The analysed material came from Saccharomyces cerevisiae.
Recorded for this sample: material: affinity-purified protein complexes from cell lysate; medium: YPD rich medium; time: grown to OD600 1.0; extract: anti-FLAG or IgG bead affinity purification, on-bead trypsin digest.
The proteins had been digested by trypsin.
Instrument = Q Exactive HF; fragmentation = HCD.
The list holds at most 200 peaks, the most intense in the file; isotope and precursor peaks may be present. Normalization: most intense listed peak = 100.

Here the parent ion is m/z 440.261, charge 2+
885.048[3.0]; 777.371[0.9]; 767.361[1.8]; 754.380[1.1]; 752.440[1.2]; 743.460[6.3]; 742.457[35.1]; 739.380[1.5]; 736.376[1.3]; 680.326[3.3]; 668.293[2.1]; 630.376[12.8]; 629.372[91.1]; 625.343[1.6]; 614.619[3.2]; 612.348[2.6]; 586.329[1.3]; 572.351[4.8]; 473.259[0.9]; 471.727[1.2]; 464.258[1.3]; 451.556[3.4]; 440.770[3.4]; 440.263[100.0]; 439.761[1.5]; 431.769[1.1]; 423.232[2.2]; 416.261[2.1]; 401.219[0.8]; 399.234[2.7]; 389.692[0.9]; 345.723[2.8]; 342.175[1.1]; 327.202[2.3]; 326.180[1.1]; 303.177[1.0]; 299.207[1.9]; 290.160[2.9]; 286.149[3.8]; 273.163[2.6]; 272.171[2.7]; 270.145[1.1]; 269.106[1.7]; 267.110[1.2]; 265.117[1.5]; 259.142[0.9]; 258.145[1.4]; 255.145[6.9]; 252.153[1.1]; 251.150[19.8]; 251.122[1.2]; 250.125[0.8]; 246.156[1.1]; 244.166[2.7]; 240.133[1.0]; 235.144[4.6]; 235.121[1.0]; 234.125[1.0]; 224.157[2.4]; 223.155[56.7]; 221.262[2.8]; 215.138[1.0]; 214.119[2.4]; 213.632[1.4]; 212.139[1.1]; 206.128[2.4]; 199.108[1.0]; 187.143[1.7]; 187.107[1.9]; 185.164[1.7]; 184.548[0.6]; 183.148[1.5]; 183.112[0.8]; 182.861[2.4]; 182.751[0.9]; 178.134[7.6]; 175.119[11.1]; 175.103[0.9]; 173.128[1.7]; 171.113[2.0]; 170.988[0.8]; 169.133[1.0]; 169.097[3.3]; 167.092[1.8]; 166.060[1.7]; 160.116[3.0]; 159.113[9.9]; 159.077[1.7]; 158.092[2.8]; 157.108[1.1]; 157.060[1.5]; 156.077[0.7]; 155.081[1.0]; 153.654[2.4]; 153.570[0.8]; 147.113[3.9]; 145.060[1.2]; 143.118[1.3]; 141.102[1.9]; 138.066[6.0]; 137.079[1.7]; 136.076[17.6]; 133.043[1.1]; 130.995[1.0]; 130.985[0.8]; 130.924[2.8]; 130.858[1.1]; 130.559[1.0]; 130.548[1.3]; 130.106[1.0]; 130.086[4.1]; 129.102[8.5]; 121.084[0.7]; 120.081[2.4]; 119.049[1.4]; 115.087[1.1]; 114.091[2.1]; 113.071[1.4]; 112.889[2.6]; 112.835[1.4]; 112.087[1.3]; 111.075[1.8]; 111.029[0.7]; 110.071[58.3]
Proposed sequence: HIGGVIGAR
Estimated confidence: 0.99
Competing matches: none
Modified residues: none | Formula: C38H66N14O10 | Monoisotopic mass: 878.5086 Da | Explained intensity: 68% | Bond coverage: 7 of 8 | Taxon: Saccharomyces cerevisiae | Observed mass: 878.507 Da | Specificity: one end was not made by the enzyme | Order taken from the database: G4-V5
Ions assigned: H immonium 110.071; H immonium isotope 111.075; R-NH3 immonium 112.087; int. IG-CO 143.118; y1-H2O 157.108; y1-NH3 158.092; int. IG 171.113; y1 175.119; int. GGV 214.119; a2 223.155; a2 isotope 224.157; y2 246.156; b2 251.150; b2 isotope 252.153; y3-NH3 286.149; b3-H2O 290.160; y3 303.177; int. IGGV 327.202; y4-NH3 399.234; y4 416.261; p++ 440.263; b5 464.258; y6 572.351; y7-NH3 612.348; y7 629.372; y7 isotope 630.376; y8 742.457; y8 isotope 743.460